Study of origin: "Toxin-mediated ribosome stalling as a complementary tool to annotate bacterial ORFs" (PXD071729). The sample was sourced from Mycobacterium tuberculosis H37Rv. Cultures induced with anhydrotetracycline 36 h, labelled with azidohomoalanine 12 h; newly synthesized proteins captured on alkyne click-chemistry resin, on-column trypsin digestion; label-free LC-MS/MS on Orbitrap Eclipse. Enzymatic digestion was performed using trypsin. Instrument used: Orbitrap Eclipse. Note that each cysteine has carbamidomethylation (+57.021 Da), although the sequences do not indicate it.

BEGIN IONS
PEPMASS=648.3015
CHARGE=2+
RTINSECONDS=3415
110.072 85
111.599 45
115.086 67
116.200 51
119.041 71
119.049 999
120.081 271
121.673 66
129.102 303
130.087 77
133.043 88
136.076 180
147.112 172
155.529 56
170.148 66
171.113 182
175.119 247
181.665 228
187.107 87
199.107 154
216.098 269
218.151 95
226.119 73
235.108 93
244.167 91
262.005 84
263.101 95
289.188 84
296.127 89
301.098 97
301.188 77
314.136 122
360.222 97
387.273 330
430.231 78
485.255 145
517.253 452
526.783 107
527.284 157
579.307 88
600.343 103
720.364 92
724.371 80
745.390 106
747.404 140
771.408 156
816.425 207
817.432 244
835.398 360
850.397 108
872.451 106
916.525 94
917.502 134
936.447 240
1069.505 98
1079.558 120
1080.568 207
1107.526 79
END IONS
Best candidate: FDPTDAAM[Oxidation]AAAAK
Confidence in the match: firm
Calculated monoisotopic mass: 1294.5864 Da
Precursor error: +1.6 ppm
Share of listed intensity explained: 33%
Bond coverage: 8 of 12
Source protein: HTH-type transcriptional regulator Rv1152 (Rv1152, O06550)
Protein positions: 83-95
Organism: Mycobacterium tuberculosis
Residues whose order the peaks leave open: F1-D2, A6-A9
Ions assigned: y11^2+ = 517.253, y9 = 835.398, y1-H2O = 129.102, imm(F) = 120.081, y10 = 936.447, y1 = 147.112, y11-CH4SO^2+ = 485.255, internal-DPT = 314.136, y10-CH4SO = 872.451, y4 = 360.222, b2 = 263.101, y2 = 218.151, a2 = 235.108, y8 = 720.364, internal-DPT-H2O = 296.127, y3 = 289.188, y1-NH3 = 130.087